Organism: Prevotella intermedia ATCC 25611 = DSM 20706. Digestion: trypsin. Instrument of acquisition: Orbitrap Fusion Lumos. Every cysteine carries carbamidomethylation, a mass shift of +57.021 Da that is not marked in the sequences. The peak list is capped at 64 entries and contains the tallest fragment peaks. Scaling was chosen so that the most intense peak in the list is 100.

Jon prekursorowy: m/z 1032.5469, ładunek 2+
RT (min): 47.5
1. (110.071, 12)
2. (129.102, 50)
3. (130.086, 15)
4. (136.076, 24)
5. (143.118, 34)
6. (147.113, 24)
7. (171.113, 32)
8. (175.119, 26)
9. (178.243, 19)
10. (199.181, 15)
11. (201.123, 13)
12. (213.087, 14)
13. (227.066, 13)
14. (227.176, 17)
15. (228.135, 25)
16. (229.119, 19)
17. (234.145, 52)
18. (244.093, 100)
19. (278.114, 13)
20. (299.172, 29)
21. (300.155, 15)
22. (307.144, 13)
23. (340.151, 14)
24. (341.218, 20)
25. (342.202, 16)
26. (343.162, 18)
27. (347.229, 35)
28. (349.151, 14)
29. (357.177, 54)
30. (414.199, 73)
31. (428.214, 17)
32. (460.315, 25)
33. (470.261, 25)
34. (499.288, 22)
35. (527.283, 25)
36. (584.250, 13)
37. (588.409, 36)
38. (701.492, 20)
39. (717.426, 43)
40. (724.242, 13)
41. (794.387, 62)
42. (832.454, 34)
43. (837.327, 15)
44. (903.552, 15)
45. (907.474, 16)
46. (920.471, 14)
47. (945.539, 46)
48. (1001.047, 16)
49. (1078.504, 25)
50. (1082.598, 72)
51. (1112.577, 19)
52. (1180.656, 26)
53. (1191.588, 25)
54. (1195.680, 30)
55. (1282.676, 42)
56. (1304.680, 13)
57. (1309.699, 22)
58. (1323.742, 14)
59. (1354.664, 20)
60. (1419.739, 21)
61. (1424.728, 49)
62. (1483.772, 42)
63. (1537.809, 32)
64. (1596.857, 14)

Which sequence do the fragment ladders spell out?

Given a precursor m/z of 1032.5469 and a charge of 2+, the neutral mass equals 2063.079 Da.

Stepping through the y ions from the C-terminus, beginning from water plus a proton (19.018):
y1 147.113: +128.095 = K
y2 234.145: +87.032 = S
y3 347.229: +113.084 = L/I
y4 460.315: +113.086 = L/I
y5 588.409: +128.094 = K
y6 701.492: +113.083 = L/I
y8 903.552: +202.060 = maybe A + M, or D + S; order not shown
y10 1180.656: +277.104 = maybe N + Y; order not shown
y11 1309.699: +129.043 = E
y12 1424.728: +115.029 = D
y13 1537.809: +113.081 = L/I
Beyond the last y ion, up to the whole peptide (MH+): 526.28 = a gap, left open

b series from the N-terminal end, starting value H+ (1.007):
b2 171.113: +170.106 = maybe A + V, or G + L/I; order not shown
b3 299.172: +128.059 = Q
b4 414.199: +115.027 = D
b5 527.283: +113.084 = L/I

What the steps support is {170.106}QDLLDE{277.104}{202.060}LKLLSK; they leave the rest open. Any L could be I.

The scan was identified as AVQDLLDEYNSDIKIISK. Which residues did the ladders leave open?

- AV: calculated 170.106, observed 170.106
- YN: calculated 277.106, observed 277.104
- SD: calculated 202.059, observed 202.060
Peptide mass: 2063.079 Da (calculated).

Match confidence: near certain, 99%
Assignments: y1 147.113, y2 234.145, y3 347.229, y4 460.315, y5 588.409, y6 701.492, y8 903.552, y10 1180.656, y11 1309.699, y12 1424.728, y13 1537.809, b2 171.113, b3 299.172, b4 414.199, b5 527.283, y1-H2O 129.102, y1-NH3 130.086, b14-NH3 2+ 794.387, b16-NH3 2+ 907.474, a2 143.118, a5 499.288, internal DLL 342.202, internal VQD 343.162, internal QDL 357.177, internal QDLL 470.261, imm. Y 136.076